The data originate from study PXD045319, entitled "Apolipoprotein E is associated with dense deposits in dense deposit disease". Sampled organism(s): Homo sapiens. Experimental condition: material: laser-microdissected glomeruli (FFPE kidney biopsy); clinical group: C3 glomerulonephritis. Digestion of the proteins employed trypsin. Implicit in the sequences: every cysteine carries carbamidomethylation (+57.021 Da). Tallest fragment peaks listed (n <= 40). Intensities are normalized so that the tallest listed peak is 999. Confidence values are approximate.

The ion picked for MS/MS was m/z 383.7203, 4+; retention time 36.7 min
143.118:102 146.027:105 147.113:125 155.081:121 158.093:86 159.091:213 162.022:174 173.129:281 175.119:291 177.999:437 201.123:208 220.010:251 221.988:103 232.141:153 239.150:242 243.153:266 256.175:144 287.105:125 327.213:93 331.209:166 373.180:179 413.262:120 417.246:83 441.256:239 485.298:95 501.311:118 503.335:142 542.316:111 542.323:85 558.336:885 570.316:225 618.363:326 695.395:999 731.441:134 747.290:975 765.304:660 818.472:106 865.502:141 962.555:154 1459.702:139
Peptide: VRAWGPGLHGGIVGR
Assignment confidence: 99%
Molecular formula: C69H110N24O16 | Bonds covered: 10 of 14 | Protein match: Filamin-B (FLNB, O75369) | Organism: Homo sapiens | Residues whose order the peaks leave open: V1-R2, W4-G5, G7-L8, G11-I12
Peak identities: 155.081 internal-GP, 158.093 y1-NH3, 159.091 imm(W), 175.119 y1, 232.141 y2, 239.150 b2-NH3, 256.175 b2, 327.213 b3, 331.209 y3, 501.311 y5, 542.323 a5, 558.336 y6, 570.316 b5, 695.395 y7, 865.502 y9, 962.555 y10